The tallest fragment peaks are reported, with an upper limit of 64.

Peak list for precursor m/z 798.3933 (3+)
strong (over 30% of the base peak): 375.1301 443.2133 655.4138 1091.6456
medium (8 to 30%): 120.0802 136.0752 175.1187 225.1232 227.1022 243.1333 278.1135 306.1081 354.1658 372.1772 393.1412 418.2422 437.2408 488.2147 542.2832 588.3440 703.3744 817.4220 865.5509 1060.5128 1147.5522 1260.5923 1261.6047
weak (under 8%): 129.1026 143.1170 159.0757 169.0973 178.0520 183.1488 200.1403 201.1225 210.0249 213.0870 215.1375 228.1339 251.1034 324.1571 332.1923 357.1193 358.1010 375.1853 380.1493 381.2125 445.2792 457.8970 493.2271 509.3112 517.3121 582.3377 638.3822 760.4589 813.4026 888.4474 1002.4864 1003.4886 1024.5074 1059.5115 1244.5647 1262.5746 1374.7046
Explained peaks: y1 at 175.1187, y4 at 418.2422, y5 at 517.3121, y6 at 588.3440, y7 at 703.3744, y8 at 817.4220, y9 at 888.4474, y10 at 1002.4864, y11 at 1059.5115, y13 at 1260.5923, b2 at 243.1333, b3 at 372.1772, b4 at 443.2133, b5 at 542.2832, b2-H2O at 225.1232, b3-H2O at 354.1658, a2 at 215.1375, int TDYL at 493.2271, immonium Y at 136.0752, y10 M+1 at 1003.4886, y11 M+1 at 1060.5128, y13 M+1 at 1261.6047
Match: (fo)-LTEAVVTDYLNSGNANDAVSGVR
Match probability: 85%
Formula: C100H161N29O39; Error: +3.1 ppm; Matched intensity: 33%; Species: Mus musculus; Measured neutral mass: 2392.158 Da; Residues whose order the peaks leave open: L1-T2, V6-L10, N11-S12, S20-V22

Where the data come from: The biological source of the sample is Mus musculus. The sample: material: keratinocytes; genotype: Cre-inducible TurboID-MAP3K1 transgenic. The proteins had been digested by trypsin. Mass spectrometer Orbitrap Eclipse, fragmentation HCD.